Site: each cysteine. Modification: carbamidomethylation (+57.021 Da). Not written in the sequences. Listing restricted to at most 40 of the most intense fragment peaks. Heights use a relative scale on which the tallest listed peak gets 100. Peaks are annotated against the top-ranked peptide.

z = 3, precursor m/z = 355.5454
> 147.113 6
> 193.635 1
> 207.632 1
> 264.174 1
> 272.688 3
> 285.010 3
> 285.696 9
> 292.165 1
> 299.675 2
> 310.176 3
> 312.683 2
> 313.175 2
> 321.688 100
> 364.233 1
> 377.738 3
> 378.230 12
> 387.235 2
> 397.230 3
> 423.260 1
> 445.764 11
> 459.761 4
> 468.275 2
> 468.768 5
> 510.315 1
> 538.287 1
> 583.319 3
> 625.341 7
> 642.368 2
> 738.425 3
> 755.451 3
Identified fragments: y1 (147.11) | y2 (310.18) | y3 (423.26) | y4 (538.29) | b3^2+ (207.63) | b4^2+ (264.17) | b5 (642.37) | b5^2+ (321.69) | b6 (755.45) | b6^2+ (378.23) | b7^2+ (459.76) | y2-H2O (292.17) | b3-NH3 (397.23) | b4-NH3 (510.32) | b5-NH3 (625.34) | b5-H2O^2+ (312.68) | b5-NH3^2+ (313.18) | b6-NH3 (738.43)
Match: RRTLDLYK 0.99
Modified residues: none | Molecular formula: C47H81N15O13 | Monoisotopic mass: 1063.6138 Da | Matched intensity: 77% | Bonds covered: 5 of 7 | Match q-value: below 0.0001 | Organism: Homo sapiens | Precursor neutral mass: 1063.614 Da

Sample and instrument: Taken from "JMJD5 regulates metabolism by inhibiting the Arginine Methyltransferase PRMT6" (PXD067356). The study's record names Homo sapiens and Mus musculus. Protein cleavage by trypsin. The instrument in this experiment was Orbitrap Fusion Lumos; ions were fragmented by HCD.